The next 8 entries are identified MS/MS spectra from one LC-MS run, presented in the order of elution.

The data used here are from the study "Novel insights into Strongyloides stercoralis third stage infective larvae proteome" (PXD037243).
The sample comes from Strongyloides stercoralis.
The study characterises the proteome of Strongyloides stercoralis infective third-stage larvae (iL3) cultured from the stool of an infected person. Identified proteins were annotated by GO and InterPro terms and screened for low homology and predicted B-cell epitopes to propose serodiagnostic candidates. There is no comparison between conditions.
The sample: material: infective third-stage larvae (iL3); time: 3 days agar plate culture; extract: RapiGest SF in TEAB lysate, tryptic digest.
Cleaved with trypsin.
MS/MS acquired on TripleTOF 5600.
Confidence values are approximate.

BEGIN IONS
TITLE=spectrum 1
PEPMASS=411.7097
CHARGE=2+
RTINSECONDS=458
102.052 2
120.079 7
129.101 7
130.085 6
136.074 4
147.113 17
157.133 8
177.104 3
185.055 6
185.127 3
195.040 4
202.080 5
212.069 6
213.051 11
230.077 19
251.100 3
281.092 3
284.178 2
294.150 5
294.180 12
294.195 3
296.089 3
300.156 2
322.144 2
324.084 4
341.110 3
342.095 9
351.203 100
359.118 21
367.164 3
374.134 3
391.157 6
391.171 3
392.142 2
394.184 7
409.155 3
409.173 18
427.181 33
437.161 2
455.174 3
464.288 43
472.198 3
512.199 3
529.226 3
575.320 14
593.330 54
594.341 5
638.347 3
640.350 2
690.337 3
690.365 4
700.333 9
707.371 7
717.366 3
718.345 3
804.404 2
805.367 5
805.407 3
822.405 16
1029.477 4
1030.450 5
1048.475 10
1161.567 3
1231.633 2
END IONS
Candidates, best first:
1) DNEIGFK | strong, 90%
Formula: C36H55N9O13
Calculated monoisotopic mass: 821.3919 Da
Mass error: +15.7 ppm
Matched intensity: 64%
Residues the ladder does not order: none
Labelled peaks: 351.203 is y3; 593.330 is y5; 464.288 is y4; 359.118 is b3; 230.077 is b2; 147.113 is y1; 822.405 is p; 575.320 is y5-H2O; 294.180 is y2; 213.051 is b2-NH3; 342.095 is b3-NH3; 129.101 is y1-H2O; 707.371 is y6; 120.079 is imm F; 212.069 is b2-H2O; 130.085 is y1-NH3; 202.080 is a2; 341.110 is b3-H2O; 529.226 is b5; 512.199 is b5-NH3; 455.174 is b4-NH3; 300.156 is internal-EIG

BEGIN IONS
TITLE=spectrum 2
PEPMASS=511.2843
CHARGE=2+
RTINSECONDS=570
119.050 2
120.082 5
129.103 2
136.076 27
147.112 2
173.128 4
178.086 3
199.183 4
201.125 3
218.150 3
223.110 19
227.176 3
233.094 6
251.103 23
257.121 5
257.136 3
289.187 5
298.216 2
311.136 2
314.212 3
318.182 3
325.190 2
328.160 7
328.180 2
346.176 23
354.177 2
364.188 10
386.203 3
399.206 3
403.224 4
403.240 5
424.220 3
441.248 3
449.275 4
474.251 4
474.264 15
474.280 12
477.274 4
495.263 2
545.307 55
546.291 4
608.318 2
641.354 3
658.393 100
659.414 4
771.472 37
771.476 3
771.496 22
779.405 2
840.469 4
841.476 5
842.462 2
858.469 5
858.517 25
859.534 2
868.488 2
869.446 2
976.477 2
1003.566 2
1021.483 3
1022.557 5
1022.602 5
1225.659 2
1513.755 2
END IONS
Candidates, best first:
1) YSILAANAAK | strong, 90%
Formula: C46H76N12O14
Calculated monoisotopic mass: 1020.5604 Da
Mass error: -6.2 ppm
Matched intensity: 74%
Residues the ladder does not order: none
Labelled peaks: 658.393 is y7; 545.307 is y6; 771.472 is y8; 136.076 is imm Y; 858.517 is y9; 251.103 is b2; 346.176 is b3-H2O; 223.110 is a2; 474.264 is y5; 364.188 is b3; 328.160 is internal-AANA; 233.094 is b2-H2O; 289.187 is y3; 841.476 is y9-NH3; 403.224 is y4; 199.183 is internal-IL-CO; 477.274 is b4; 449.275 is a4; 201.125 is y2-NH3; 218.150 is y2; 227.176 is internal-IL; 386.203 is y4-NH3; 641.354 is y7-NH3; 147.112 is y1; 129.103 is y1-H2O; 298.216 is internal-ILA

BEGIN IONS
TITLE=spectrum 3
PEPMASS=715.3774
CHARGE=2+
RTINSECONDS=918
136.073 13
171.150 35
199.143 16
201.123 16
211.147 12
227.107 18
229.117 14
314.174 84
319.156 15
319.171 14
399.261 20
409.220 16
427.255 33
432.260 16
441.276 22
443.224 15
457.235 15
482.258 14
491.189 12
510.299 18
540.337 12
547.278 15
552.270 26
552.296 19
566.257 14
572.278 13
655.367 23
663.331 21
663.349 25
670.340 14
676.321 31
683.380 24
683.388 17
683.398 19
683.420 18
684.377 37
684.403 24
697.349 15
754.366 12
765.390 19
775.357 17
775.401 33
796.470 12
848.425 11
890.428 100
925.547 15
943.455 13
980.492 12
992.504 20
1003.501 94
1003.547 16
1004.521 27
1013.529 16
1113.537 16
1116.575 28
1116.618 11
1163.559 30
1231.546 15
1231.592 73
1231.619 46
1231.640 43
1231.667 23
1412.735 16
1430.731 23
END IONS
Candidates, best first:
1) VVDIIDVEDIGDK | very strong, 99%
Formula: C62H104N14O24
Calculated monoisotopic mass: 1428.7348 Da
Mass error: +3.8 ppm
Matched intensity: 32%
Residues the ladder does not order: D9-I10, G11-K13
Labelled peaks: 1003.501 is y9; 314.174 is b3; 1231.592 is y11; 171.150 is a2; 427.255 is b4; 676.321 is y6; 1116.575 is y10; 655.367 is b6; 399.261 is a4; 199.143 is b2; 547.278 is y5; 319.156 is y3; 540.337 is b5; 980.492 is b9-H2O

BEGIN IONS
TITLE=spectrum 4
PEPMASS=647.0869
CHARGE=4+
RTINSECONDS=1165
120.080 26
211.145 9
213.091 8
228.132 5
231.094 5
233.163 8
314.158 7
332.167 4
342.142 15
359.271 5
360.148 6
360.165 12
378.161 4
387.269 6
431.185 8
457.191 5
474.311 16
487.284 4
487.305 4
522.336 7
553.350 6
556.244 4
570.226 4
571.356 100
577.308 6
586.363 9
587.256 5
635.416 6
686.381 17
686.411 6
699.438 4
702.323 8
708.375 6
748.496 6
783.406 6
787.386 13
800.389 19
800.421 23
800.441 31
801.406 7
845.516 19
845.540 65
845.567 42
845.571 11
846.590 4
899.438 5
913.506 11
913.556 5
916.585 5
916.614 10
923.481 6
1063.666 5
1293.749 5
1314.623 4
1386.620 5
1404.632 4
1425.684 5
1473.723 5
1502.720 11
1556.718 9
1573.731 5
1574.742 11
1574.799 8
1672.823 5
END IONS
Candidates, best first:
1) FLDNNPFVHFGDVAVINDPSVIR | strong, 90%
Formula: C119H177N31O34
Calculated monoisotopic mass: 2584.3074 Da
Mass error: +4.3 ppm
Matched intensity: 39%
Residues the ladder does not order: F1-D12, V21-R23
Labelled peaks: 571.356 is y5; 120.080 is imm F; 800.421 is y7; 686.381 is y6; 474.311 is y4; 787.386 is b14²⁺; 913.506 is y8; 1502.720 is b13; 1556.718 is b14-NH3; 233.163 is a2; 702.323 is b12²⁺; 387.269 is y3; 553.350 is y5-H2O; 783.406 is y7-NH3; 1386.620 is b12-NH3; 587.256 is b5-NH3; 1573.731 is b14; 1672.823 is b15

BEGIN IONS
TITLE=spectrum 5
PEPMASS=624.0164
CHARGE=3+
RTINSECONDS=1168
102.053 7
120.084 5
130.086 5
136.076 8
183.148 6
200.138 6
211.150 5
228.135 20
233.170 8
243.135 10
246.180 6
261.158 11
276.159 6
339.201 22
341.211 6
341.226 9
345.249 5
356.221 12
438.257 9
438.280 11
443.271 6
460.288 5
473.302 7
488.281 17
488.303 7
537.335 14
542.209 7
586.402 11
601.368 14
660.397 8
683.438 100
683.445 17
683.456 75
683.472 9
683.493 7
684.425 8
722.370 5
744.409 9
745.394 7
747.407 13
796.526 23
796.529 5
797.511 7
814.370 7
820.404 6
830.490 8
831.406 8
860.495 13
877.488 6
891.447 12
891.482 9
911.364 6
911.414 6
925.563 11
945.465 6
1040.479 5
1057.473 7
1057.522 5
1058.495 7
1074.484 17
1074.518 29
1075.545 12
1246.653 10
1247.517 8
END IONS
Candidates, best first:
1) LNIFIDDNELPLQVVK | very strong, 99%
Formula: C86H140N20O26
Calculated monoisotopic mass: 1869.0248 Da
Mass error: +1.4 ppm
Matched intensity: 28%
Residues the ladder does not order: L1-N2, I3-F4, D6-N8, V15-K16
Labelled peaks: 1074.518 is b9; 339.201 is internal-PLQ; 228.135 is b2; 488.281 is b4; 683.445 is y6; 537.335 is internal-PLQVV; 601.368 is b5; 586.402 is y5; 925.563 is y8; 473.302 is y4; 102.053 is imm E; 1057.473 is b9-NH3; 246.180 is y2; 945.465 is b8; 200.138 is a2; 796.529 is y7; 130.086 is y1-NH3; 460.288 is a4; 345.249 is y3

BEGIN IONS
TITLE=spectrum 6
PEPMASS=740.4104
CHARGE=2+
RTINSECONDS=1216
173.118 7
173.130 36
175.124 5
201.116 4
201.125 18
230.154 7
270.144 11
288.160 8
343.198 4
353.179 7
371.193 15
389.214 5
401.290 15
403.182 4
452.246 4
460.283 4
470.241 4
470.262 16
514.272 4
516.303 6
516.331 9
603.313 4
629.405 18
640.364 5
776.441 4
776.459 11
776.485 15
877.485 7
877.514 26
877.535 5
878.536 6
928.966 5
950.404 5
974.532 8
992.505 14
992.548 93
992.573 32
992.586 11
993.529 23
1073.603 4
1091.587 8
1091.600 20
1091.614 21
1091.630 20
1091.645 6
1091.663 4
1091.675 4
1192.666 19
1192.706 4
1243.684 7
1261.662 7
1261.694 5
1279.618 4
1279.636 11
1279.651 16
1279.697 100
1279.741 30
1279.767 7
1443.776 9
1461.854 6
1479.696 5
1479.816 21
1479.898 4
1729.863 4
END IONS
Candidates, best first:
1) TVSTVDTFLDLIR | very strong, 99%
Formula: C66H110N16O22
Calculated monoisotopic mass: 1478.7981 Da
Mass error: +5.5 ppm
Matched intensity: 53%
Residues the ladder does not order: T1-V2, T7-F8, L9-D10, L11-R13
Labelled peaks: 1279.697 is y11; 992.548 is y8; 173.130 is a2; 877.514 is y7; 1091.614 is y9; 1479.816 is p; 1192.666 is y10; 201.125 is b2; 629.405 is y5; 470.262 is b5-H2O; 371.193 is b4-H2O; 401.290 is y3; 270.144 is b3-H2O; 288.160 is b3; 974.532 is y8-H2O; 1261.694 is y11-H2O; 403.182 is internal-STVD; 1073.603 is y9-H2O

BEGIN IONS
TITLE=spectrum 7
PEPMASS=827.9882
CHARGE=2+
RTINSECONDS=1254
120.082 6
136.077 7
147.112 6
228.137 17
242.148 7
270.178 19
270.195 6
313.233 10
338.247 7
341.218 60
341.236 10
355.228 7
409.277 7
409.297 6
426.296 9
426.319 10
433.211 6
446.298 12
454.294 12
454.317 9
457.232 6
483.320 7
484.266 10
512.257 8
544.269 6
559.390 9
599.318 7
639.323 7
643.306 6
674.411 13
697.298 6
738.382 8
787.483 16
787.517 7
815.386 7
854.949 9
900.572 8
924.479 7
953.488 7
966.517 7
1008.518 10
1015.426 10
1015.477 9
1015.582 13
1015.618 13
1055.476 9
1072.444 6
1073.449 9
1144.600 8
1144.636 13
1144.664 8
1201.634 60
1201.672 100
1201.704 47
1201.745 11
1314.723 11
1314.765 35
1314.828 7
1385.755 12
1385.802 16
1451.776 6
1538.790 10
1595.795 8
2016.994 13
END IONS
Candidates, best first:
1) IGVAIGEDILDLSVIK | very strong, 99%
Formula: C75H131N17O24
Calculated monoisotopic mass: 1653.9553 Da
Mass error: +4.0 ppm
Matched intensity: 41%
Residues the ladder does not order: I1-V3, S13-I15
Labelled peaks: 1201.672 is y11; 341.218 is b4; 1314.765 is y12; 270.178 is b3; 787.483 is y7; 1385.802 is y13; 1015.618 is y9; 674.411 is y6; 1144.636 is y10; 454.294 is b5; 446.298 is y4; 559.390 is y5; 900.572 is y8; 242.148 is internal-AIG; 147.112 is y1; 457.232 is internal-DILD

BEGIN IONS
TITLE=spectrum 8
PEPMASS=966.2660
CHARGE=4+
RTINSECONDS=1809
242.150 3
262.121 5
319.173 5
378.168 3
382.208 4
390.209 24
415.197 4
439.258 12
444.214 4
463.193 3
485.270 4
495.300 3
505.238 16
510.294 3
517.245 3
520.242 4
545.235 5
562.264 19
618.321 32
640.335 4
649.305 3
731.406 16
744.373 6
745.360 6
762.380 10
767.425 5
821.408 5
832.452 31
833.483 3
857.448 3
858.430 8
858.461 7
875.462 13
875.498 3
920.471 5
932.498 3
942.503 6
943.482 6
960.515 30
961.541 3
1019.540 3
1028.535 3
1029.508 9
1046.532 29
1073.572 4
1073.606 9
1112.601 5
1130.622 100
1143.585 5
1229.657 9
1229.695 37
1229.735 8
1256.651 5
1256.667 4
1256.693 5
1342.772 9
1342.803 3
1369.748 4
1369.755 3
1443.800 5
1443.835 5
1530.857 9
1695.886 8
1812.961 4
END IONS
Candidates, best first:
1) FNSNVSLLGNPIIDASAVYDLQSTLVGIQTIIDAGSR | very strong, 99%
Formula: C170H277N45O57
Calculated monoisotopic mass: 3861.0160 Da
Mass error: +4.9 ppm
Matched intensity: 85%
Residues the ladder does not order: F1-N2, S3-N4, D14-V18, Y19-Q22, G35-R37
Labelled peaks: 1130.622 is y11; 1229.695 is y12; 618.321 is y6; 832.452 is y8; 960.515 is y9; 1046.532 is b10; 390.209 is y4; 562.264 is b5; 505.238 is y5; 731.406 is y7; 875.462 is b8; 439.258 is internal-PIID; 762.380 is b7; 1029.508 is b10-NH3; 1073.606 is y10; 1530.857 is y15; 1342.772 is y13; 1695.886 is b17-H2O; 858.430 is b8-NH3; 942.503 is y9-H2O; 745.360 is b7-NH3; 744.373 is b7-H2O; 943.482 is y9-NH3; 319.173 is y3; 1112.601 is y11-H2O; 1443.800 is y14; 1143.585 is b11; 262.121 is b2; 545.235 is b5-NH3; 1812.961 is b18; 382.208 is internal-LGNP; 1256.667 is b12; 415.197 is internal-NSNV; 520.242 is internal-YDLQ; 1369.748 is b13; 378.168 is internal-VYD; 510.294 is internal-PIIDA; 463.193 is b4; 649.305 is b6; 857.448 is b8-H2O; 242.150 is internal-LQ; 932.498 is b9; 1028.535 is b10-H2O